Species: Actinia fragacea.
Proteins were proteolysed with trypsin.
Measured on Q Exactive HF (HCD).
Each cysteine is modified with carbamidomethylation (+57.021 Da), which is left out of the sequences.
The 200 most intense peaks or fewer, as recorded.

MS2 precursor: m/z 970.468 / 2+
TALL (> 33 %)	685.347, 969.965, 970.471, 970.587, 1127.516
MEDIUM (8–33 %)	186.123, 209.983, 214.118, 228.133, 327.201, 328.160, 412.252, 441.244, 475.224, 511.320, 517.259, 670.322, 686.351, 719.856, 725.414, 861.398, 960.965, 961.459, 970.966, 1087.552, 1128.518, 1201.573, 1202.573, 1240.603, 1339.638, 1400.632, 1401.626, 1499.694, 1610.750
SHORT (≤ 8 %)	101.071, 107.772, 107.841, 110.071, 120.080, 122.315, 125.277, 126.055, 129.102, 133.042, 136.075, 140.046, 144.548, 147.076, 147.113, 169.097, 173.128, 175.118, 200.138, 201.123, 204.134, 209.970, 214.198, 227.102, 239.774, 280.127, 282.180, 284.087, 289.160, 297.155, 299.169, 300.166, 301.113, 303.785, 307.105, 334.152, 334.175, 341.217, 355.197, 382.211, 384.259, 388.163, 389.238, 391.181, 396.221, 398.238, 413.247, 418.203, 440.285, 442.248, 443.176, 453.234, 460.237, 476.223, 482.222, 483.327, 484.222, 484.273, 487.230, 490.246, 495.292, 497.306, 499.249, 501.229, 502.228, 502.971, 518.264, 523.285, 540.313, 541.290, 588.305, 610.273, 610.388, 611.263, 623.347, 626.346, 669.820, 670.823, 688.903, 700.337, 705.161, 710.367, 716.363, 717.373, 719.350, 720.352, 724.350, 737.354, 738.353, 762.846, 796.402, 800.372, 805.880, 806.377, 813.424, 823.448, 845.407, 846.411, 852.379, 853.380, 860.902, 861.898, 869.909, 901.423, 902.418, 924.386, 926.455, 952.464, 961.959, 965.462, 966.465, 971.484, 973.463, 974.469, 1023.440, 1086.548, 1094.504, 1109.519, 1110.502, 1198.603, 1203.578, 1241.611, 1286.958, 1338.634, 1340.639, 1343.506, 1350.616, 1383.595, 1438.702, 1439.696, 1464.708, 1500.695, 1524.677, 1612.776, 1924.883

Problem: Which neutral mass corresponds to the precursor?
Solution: Computed: 1938.921 Da. Method: (m/z − 1.00728) × 2.

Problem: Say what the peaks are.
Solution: 129.10 y1-H2O+, 133.04 immonium C(cam), 147.11 y1+, 169.10 int. PA, 186.12 a2+, 200.14 int. NL-CO, 204.13 y2+, 214.12 b2+, 227.10 int. PE, 228.13 int. NL, 300.17 a3+, 327.20 int. VNL, 328.16 b3+, 413.25 a4+, 441.24 b4+, 442.25 b4+ isotope, 443.18 int. PETD, 482.22 int. PAPTD, 487.23 int. NLVC, 499.25 y5-H2O+, 517.26 y5+, 518.26 y5+ isotope, 523.29 b5-NH3+, 540.31 b5+, 611.26 int. PETDPA, 685.35 y7+, 686.35 y7+ isotope, 700.34 b6+, 796.40 b7-NH3+, 800.37 y8+, 813.42 b7+, 901.42 y9+, 970.47 prec++, 970.97 prec++ isotope, 1109.52 y11-H2O+, 1110.50 y11-NH3+, 1127.52 y11+, 1128.52 y11+ isotope, 1240.60 y12+, 1241.61 y12+ isotope, 1383.60 y13-NH3+, 1400.63 y13+, 1401.63 y13+ isotope, 1499.69 y14+, 1500.70 y14+ isotope, 1612.78 y15+

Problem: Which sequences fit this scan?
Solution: NVNLVCLPETDPAPTDGK
Probability correct: 0.99
Another precursor seems to contribute: SLQGDVHDLQEQLGEGGR, 2+, precursor 969.46. Ions: 175.12 y1+, 201.12 b2+, 289.16 y3+, 418.20 y4+, 475.22 y5+, 501.23 b5+, 588.31 y6+, 716.36 y7+, 737.35 b7+, 845.41 y8+, 852.38 b8+, 965.46 b9+, 973.46 y9+, 1086.55 y10+, 1201.57 y11+, 1338.63 y12+, 1350.62 b12+